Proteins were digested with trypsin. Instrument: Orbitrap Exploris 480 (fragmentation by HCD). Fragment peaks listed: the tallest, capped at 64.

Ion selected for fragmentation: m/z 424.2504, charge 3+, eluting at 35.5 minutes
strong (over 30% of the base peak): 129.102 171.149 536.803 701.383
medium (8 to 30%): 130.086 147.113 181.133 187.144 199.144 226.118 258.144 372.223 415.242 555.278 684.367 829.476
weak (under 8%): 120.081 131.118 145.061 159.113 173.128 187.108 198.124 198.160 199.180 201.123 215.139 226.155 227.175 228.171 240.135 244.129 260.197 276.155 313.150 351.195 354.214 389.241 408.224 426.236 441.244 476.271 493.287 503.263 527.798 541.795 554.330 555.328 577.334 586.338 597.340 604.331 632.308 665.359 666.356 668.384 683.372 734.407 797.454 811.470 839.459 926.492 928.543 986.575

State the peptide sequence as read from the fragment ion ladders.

Charge 3+ and m/z 424.2504 put the neutral mass of the precursor at 1269.729 Da.

y ladder from the C-terminus, baseline water + proton = 19.018:
y1 147.113: +128.095 = K
y2 276.155: +129.042 = E
y3 389.241: +113.086 = L/I
y4 476.271: +87.030 = S
y5 604.331: +128.060 = Q
y6 701.383: +97.052 = P
y7 829.476: +128.093 = K
y8 928.543: +99.067 = V
Gap from the last y ion to MH+: 342.19 = a gap consistent with R + W

These singly charged ions give only part of the sequence: <342.19>VKPQSLEK. L stands for leucine or isoleucine, which have the same mass.

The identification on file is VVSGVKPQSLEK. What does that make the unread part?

342.19 = VVSG (calculated 342.190)
Total: 1269.729 Da calculated, 1269.729 Da from the precursor.

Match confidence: high
Fragment annotation:
147.11,y_1
276.16,y_2
389.24,y_3
476.27,y_4
604.33,y_5
701.38,y_6
351.20,y_6++
829.48,y_7
415.24,y_7++
928.54,y_8
493.29,y_9++
536.80,y_10++
586.34,y_11++
199.14,b_2
129.10,y_1-H2O
130.09,y_1-NH3
258.14,y_2-H2O
683.37,y_6-H2O
811.47,y_7-H2O
527.80,y_10-H2O++
577.33,y_11-H2O++
181.13,b_2-H2O
171.15,a_2
145.06,int SG
159.11,int VS-CO
173.13,int SL-CO
187.11,int VS
198.12,int PQ-CO
198.16,int KP-CO
201.12,int SL
226.12,int PQ
226.16,int KP
228.17,int VK
244.13,int VSG
313.15,int PQS
354.21,int KPQ
372.22,int SGVK
426.24,int PQSL
441.24,int KPQS
555.28,int PQSLE